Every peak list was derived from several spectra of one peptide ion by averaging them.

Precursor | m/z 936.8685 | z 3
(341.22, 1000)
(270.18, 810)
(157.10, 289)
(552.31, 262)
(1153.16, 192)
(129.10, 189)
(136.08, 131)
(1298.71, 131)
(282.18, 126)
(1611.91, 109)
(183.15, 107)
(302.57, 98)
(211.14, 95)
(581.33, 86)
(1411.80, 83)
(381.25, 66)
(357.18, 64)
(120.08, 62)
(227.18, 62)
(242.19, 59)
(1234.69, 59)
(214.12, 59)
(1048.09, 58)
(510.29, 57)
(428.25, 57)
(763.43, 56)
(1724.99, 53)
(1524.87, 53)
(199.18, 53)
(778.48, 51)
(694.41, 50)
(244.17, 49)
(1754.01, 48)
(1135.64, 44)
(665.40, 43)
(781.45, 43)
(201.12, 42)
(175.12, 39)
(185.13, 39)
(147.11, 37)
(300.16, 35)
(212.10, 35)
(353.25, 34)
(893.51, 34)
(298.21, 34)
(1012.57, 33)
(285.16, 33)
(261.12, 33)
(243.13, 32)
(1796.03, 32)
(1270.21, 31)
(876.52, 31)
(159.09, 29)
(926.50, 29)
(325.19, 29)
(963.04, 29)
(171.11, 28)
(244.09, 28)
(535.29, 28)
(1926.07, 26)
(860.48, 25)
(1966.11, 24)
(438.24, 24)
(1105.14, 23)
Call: (+43.01)-LIAYPIAVEALSLIYNKDLLPNPPK
Assignment confidence: very strong
Chemical formula: C133H214N30O36 | Calculated monoisotopic mass: 2807.5837 Da | Matched intensity: 84% | Backbone bonds with an ion: 21 of 24 | Protein match: Maltose/maltodextrin-binding periplasmic protein (malE, P0AEX9) | Residues whose order the peaks leave open: P5-I6, N16-K17, P21-N22
Peak labels:
a1+	129.10
imm(Y)	136.08
y1+	147.11
b1+	157.10
y3++	171.11
internal PI-CO	183.15
internal IA	185.13
internal LI-CO	199.18
internal LS	201.12
internal PI	211.14
internal PN	212.10
internal LI	227.18
a2+	242.19
y2+	244.17
internal YP	261.12
b2+	270.18
internal PIA	282.18
internal AVE	300.16
internal LPN	325.19
b3+	341.22
internal PIAV	381.25
y4-NH3+	438.24
internal PIAVE	510.29
y5-NH3+	535.29
y5+	552.31
internal PIAVEA	581.33
y6+	665.40
y7+	778.48
y8+	893.51
y17++	963.04
y18++	1012.57
y19++	1048.09
y10+	1135.64
y21++	1153.16
b22++	1234.69
y23++	1270.21
y11+	1298.71
y12+	1411.80
y13+	1524.87
y14+	1611.91
y15+	1724.99
y16+	1796.03

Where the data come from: This sample is of Escherichia coli origin. Precursor fragmentation: HCD.